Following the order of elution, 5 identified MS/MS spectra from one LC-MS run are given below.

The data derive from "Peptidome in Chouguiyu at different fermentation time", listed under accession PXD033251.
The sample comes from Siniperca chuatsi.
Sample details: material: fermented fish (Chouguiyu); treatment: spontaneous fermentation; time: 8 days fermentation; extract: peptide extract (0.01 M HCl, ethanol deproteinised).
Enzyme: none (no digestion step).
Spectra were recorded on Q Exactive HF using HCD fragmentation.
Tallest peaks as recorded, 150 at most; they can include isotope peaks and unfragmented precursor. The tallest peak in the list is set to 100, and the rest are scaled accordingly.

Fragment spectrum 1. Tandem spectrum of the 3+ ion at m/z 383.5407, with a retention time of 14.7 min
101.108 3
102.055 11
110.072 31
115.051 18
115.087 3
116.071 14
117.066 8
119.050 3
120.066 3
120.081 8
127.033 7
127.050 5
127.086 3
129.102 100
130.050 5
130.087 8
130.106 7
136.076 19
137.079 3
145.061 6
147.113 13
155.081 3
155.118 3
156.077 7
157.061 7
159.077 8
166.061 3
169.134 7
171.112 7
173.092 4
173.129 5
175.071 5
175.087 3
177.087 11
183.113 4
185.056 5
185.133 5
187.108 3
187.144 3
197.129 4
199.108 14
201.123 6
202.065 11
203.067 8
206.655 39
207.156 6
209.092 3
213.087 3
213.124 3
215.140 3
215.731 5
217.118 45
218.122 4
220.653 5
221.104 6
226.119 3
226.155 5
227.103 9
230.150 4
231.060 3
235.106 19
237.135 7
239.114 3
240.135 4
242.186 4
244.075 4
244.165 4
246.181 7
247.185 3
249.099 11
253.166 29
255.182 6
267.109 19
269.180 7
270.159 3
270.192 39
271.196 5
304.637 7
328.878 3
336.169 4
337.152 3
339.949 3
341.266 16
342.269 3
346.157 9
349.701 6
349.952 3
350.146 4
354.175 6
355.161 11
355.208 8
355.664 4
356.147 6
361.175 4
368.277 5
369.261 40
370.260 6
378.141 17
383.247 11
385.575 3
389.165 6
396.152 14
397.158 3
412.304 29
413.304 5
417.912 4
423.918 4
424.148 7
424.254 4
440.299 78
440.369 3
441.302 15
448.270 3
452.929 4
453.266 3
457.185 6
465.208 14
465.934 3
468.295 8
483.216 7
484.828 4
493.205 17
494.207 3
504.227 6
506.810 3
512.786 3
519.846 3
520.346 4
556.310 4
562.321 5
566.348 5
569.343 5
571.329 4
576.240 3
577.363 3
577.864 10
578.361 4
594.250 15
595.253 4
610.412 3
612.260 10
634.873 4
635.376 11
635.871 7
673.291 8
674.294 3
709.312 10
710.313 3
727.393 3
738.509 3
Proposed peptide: LRVAPEEHPT
How sure: 99%
Molecular formula: C50H81N15O16
Source protein: Skeletal muscle alpha-actin (Q6TKP3)
Precursor neutral mass: 1147.600 Da
Matched peaks: 120.066 y1 | 217.118 y2 | 354.175 y3 | 483.216 y4 | 612.260 y5 | 709.312 y6 | 355.161 y6++ | 270.192 b2 | 369.261 b3 | 185.133 b3++ | 440.299 b4 | 220.653 b4++ | 269.180 b5++ | 102.055 y1-H2O | 199.108 y2-H2O | 336.169 y3-H2O | 465.208 y4-H2O | 594.250 y5-H2O | 346.157 y6-H2O++ | 253.166 b2-NH3 | 127.086 b2-NH3++ | 341.266 a3 | 412.304 a4 | 356.147 int. PEE | 378.141 int. EEH-H2O | 396.152 int. EEH | 493.205 int. PEEH | 110.072 H immonium | 218.122 y2 isotope | 271.196 b2 isotope | 342.269 a3 isotope | 355.664 y6++ isotope | 370.260 b3 isotope | 397.158 int. EEH isotope | 413.304 a4 isotope | 441.302 b4 isotope | 494.207 int. PEEH isotope | 595.253 y5-H2O isotope | 710.313 y6 isotope

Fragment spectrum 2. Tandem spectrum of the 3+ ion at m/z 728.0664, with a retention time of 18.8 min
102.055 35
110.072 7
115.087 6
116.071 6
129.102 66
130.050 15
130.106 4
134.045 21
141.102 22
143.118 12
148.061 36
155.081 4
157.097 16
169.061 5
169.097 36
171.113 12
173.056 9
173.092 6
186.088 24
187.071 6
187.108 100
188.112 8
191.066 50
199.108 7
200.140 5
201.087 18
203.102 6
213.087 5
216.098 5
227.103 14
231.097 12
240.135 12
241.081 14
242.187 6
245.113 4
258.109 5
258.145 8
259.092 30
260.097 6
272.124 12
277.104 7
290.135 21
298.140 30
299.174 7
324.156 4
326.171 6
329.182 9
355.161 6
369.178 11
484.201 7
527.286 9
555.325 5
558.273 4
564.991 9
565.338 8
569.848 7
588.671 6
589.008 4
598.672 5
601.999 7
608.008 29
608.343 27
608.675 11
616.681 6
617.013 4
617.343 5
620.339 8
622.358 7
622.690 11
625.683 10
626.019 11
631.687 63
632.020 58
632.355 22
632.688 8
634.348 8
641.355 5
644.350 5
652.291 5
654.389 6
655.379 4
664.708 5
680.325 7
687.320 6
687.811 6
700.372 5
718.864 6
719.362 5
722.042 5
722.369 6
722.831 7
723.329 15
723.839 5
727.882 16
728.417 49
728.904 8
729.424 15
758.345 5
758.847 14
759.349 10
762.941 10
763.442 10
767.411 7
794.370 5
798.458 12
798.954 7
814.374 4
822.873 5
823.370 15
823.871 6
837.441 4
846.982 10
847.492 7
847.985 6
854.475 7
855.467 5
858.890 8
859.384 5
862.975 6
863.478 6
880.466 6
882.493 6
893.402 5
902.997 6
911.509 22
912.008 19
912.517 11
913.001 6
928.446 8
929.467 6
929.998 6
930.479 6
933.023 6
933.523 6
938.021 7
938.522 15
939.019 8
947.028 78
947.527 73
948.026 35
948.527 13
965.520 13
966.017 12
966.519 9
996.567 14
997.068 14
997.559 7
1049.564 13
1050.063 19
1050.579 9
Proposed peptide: ANLKQVKKEVKEEPAEAVGD
How sure: 99%
Molecular formula: C94H160N26O33
Source protein: Troponin I (B9VJM2)
Precursor neutral mass: 2181.177 Da
Matched peaks: 134.045 y1 | 191.066 y2 | 290.135 y3 | 186.088 b2 | 299.174 b3 | 555.325 b5 | 654.389 b6 | 569.848 b10++ | 762.941 b13++ | 846.982 b15++ | 911.509 b16++ | 947.028 b17++ | 996.567 b18++ | 173.056 y2-H2O | 272.124 y3-H2O | 169.061 b2-NH3 | 902.997 b16-NH3++ | 938.021 b17-H2O++ | 938.522 b17-NH3++ | 298.140 int. EPA | 369.178 int. PAEA | 102.055 E immonium | 763.442 b13++ isotope | 912.008 b16++ isotope | 912.517 b16++ 2nd isotope | 939.019 b17-NH3++ isotope | 947.527 b17++ isotope | 948.026 b17++ 2nd isotope | 948.527 b17++ 3rd isotope | 997.068 b18++ isotope

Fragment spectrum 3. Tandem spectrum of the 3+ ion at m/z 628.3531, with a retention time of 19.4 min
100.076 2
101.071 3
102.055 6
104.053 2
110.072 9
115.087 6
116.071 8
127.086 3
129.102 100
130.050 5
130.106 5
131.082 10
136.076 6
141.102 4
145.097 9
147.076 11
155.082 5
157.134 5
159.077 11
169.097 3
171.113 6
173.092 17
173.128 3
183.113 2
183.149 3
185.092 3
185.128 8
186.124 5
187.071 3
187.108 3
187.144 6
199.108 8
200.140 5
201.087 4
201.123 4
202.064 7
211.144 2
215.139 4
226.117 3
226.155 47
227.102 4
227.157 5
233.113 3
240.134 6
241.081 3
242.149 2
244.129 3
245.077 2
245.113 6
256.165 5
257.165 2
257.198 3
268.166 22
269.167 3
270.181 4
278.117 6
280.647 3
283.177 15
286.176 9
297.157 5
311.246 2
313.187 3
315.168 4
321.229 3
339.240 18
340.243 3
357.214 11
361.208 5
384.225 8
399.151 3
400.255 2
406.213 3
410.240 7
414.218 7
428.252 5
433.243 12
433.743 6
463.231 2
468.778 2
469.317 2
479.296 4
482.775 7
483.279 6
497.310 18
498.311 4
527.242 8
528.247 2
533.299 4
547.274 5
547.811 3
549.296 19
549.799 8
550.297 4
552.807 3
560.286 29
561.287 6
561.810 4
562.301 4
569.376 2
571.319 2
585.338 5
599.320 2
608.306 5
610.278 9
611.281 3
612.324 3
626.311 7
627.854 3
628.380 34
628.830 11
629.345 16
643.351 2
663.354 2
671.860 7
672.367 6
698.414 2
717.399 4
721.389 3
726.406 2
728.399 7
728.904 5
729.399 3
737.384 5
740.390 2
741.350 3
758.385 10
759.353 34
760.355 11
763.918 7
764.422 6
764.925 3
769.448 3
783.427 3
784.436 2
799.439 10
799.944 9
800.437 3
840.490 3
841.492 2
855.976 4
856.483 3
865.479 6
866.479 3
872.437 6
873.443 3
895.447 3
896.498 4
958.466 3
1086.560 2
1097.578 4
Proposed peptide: ATIAAIGAKKAEPTPGKMQ
How sure: 99%
Molecular formula: C82H143N23O25S
Precursor neutral mass: 1882.037 Da
Matched peaks: 147.076 y1 | 278.117 y2 | 406.213 y3 | 463.231 y4 | 560.286 y5 | 280.647 y5++ | 758.385 y7 | 958.466 y9 | 1086.560 y10 | 643.351 y12++ | 671.860 y13++ | 728.399 y14++ | 763.918 y15++ | 799.439 y16++ | 533.299 y16+++ | 855.976 y17++ | 173.092 b2 | 286.176 b3 | 357.214 b4 | 428.252 b5 | 130.050 y1-NH3 | 599.320 y11-NH3++ | 663.354 y13-NH3++ | 155.082 b2-H2O | 268.166 b3-H2O | 410.240 b5-H2O | 145.097 a2 | 400.255 a5 | 242.149 int. AIG | 256.165 int. IAA | 283.177 int. PGK | 313.187 int. AAIG | 384.225 int. TPGK | 414.218 int. PGKM | 101.071 Q immonium | 102.055 E immonium | 104.053 M immonium | 269.167 b3-H2O isotope | 561.287 y5 isotope | 672.367 y13++ isotope | 728.904 y14++ isotope | 729.399 y14++ 2nd isotope | 764.422 y15++ isotope | 764.925 y15++ 2nd isotope | 799.944 y16++ isotope | 856.483 y17++ isotope

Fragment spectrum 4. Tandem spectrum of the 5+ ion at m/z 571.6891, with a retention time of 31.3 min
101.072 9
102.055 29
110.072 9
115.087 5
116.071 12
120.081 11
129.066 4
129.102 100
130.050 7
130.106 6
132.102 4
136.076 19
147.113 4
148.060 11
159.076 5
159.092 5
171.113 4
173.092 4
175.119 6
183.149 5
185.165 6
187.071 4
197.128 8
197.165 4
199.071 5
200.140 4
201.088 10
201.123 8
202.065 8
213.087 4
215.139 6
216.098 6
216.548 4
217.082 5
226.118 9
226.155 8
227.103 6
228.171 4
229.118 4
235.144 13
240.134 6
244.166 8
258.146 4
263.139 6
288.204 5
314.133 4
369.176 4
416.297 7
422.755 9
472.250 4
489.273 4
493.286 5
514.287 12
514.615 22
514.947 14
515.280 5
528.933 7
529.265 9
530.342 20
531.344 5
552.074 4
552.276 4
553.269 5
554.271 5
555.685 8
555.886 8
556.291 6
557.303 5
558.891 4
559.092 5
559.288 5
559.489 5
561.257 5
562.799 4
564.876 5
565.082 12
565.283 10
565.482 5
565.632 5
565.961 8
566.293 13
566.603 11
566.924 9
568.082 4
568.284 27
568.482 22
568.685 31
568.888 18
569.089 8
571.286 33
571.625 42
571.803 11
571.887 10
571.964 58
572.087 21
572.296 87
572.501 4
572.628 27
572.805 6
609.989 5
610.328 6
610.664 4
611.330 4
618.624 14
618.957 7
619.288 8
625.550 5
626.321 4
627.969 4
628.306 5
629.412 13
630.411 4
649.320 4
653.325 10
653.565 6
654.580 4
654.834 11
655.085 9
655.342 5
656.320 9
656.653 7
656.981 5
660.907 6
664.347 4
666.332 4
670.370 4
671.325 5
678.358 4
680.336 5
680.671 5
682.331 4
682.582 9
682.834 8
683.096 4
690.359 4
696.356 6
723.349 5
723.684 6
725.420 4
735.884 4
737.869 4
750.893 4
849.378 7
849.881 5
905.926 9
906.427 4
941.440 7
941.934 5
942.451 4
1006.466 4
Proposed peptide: KVQHEM[Oxidation]EEAQERADIAESQVNKLR
How sure: 99%
Molecular formula: C117H196N38O43S
Precursor neutral mass: 2853.409 Da
Matched peaks: 175.119 y1 | 288.204 y2 | 416.297 y3 | 530.342 y4 | 629.412 y5 | 422.755 y7++ | 609.989 y16+++ | 228.171 b2 | 493.286 b4 | 849.378 b14++ | 905.926 b15++ | 941.440 b16++ | 627.969 b16+++ | 200.140 y3-NH3++ | 514.287 y9-NH3++ | 558.891 p-CH4SO^5 | 568.082 p-H2O^5 | 568.284 p-NH3^5 | 101.072 Q immonium | 102.055 E immonium | 110.072 H immonium | 531.344 y4 isotope | 559.092 p-CH4SO^5 isotope | 559.288 p-CH4SO^5 2nd isotope | 559.489 p-CH4SO^5 3rd isotope | 568.482 p-NH3^5 isotope | 568.685 p-NH3^5 2nd isotope | 568.888 p-NH3^5 3rd isotope | 610.328 y16+++ isotope | 610.664 y16+++ 2nd isotope | 628.306 b16+++ isotope | 630.411 y5 isotope | 849.881 b14++ isotope | 906.427 b15++ isotope | 941.934 b16++ isotope

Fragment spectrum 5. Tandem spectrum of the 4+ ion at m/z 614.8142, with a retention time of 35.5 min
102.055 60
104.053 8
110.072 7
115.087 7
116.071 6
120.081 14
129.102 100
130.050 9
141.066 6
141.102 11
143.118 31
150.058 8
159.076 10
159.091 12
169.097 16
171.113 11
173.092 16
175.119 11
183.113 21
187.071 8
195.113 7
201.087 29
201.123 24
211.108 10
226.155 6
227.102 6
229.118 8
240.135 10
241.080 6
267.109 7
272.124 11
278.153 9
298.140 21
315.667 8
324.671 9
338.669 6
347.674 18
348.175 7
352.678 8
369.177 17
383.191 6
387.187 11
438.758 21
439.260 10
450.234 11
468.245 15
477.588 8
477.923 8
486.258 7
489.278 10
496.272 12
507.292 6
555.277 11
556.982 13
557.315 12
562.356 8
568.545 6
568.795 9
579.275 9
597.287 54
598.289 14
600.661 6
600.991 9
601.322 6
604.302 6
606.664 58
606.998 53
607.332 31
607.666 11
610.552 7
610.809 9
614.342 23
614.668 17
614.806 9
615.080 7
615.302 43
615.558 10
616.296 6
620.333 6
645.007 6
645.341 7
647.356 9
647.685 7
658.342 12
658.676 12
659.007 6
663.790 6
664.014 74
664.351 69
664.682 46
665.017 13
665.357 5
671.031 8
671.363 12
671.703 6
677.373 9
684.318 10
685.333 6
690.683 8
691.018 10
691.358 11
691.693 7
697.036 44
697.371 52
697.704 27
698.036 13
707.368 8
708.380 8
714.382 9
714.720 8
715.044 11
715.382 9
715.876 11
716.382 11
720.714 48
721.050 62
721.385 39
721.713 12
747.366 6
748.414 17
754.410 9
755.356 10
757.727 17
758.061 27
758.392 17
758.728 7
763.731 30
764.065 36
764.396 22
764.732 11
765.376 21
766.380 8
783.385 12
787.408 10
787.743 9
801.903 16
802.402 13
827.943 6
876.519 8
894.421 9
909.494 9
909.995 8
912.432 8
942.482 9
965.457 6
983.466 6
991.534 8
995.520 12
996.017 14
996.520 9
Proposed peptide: KEEPAEAVGDWRKNIEDKADR
How sure: 90%
Molecular formula: C104H166N32O37
Source protein: Troponin I (B9VJM2)
Precursor neutral mass: 2455.228 Da
Matched peaks: 175.119 y1 | 489.278 y4 | 604.302 y5 | 715.876 y11++ | 477.588 y11+++ | 801.903 y13++ | 690.683 y18+++ | 387.187 b3 | 555.277 b5 | 684.318 b6 | 755.356 b7 | 707.368 y11-NH3++ | 240.135 b2-H2O | 369.177 b3-H2O | 894.421 b9-NH3 | 610.552 p-NH3++++ | 614.806 p++++ | 102.055 E immonium | 159.091 W immonium | 477.923 y11+++ isotope | 691.018 y18+++ isotope | 691.358 y18+++ 2nd isotope | 691.693 y18+++ 3rd isotope | 716.382 y11++ isotope | 802.402 y13++ isotope